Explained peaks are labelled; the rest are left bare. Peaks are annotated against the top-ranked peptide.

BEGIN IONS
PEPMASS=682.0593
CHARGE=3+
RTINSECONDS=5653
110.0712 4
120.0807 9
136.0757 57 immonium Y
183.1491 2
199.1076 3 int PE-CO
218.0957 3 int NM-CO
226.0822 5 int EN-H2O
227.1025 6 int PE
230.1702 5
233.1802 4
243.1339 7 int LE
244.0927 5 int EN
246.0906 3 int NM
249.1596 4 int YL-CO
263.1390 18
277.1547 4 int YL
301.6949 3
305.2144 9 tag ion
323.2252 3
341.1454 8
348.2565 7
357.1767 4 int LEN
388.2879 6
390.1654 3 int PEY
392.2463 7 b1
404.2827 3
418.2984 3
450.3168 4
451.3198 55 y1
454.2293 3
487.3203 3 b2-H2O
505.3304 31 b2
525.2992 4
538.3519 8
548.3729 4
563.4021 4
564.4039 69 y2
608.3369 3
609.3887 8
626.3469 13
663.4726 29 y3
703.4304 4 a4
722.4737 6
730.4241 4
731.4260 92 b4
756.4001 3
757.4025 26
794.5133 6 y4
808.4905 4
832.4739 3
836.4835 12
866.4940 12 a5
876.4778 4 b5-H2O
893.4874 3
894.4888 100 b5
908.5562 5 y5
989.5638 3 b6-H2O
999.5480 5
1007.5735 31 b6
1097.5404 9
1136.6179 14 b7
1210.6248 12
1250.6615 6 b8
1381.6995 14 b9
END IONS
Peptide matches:
* [TMTpro]-SLPEYLENMVIK[TMTpro] [99%]
Modified residues: a TMTpro tag on the N-terminus and a TMTpro tag on K12 | Mass error: -0.5 ppm | Matched intensity: 74% | Backbone bonds with an ion: 10 of 11 | Organism: Rattus norvegicus | Observed mass: 2043.156 Da | Stretches of unproven order: P3-E4

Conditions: The material is from Rattus norvegicus. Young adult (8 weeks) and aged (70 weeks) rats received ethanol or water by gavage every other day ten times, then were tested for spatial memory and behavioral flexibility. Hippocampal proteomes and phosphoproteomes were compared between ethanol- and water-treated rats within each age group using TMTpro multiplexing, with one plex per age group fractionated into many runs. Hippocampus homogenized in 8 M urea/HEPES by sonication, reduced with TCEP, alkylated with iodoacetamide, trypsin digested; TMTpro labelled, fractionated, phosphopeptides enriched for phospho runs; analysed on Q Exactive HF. Sample conditions: material: hippocampus; time: aged (70 weeks old at start); tmt mix: ethanol gavage and water gavage rats; fraction: 9. The peptides result from digestion with trypsin. Recorded on Q Exactive HF.